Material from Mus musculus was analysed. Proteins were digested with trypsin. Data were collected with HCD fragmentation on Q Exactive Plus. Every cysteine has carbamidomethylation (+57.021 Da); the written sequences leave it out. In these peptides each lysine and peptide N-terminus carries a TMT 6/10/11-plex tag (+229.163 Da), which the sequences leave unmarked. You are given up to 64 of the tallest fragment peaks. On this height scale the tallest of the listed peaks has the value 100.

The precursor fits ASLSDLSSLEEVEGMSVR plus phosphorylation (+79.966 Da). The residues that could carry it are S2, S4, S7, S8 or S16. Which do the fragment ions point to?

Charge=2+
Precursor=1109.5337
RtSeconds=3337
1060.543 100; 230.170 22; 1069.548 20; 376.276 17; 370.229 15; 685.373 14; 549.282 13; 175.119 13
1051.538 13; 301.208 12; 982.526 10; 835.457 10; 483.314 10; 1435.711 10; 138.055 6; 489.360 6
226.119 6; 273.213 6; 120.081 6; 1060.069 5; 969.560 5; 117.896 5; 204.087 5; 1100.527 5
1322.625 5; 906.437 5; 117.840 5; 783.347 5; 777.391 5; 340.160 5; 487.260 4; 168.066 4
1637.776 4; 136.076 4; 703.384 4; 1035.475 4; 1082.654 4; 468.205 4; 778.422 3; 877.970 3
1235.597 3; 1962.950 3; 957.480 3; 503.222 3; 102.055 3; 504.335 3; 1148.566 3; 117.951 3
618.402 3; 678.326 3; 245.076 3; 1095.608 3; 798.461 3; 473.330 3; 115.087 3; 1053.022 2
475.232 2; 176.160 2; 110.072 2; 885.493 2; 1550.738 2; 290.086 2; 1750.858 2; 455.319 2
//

Placement on S2 fits b2 at 468.205, y15 at 1637.776 and y16 at 1750.858; placement on S4 does not. b5 at 783.347, y12 at 1322.625 and y13 at 1435.711 can be matched with the modification on S2, but not with it on S7. b5 at 783.347, y12 at 1322.625 and y13 at 1435.711: consistent with S2, not with S8. The modification is assigned to S2: AS(+79.97)LSDLSSLEEVEGMSVR.

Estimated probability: 99%
What each peak is: immonium E at 102.055, y1 at 175.119, whole tag at 230.170, a1 at 273.213, b1 at 301.208, b2-H3PO4 at 370.229, b2 at 468.205, y4-NH3 at 475.232, b3-H3PO4 at 483.314, y5 at 549.282, y6 at 678.326, b5-H3PO4 at 685.373, y7 at 777.391, b5 at 783.347, b6-H3PO4 at 798.461, b7-H3PO4 at 885.493, y8 at 906.437, y9 at 1035.475, precursor-H3PO4++ at 1060.543, precursor-H2O++ at 1100.527, y10 at 1148.566, y11 at 1235.597, y12 at 1322.625, y13 at 1435.711, y14 at 1550.738, y15 at 1637.776, y16 at 1750.858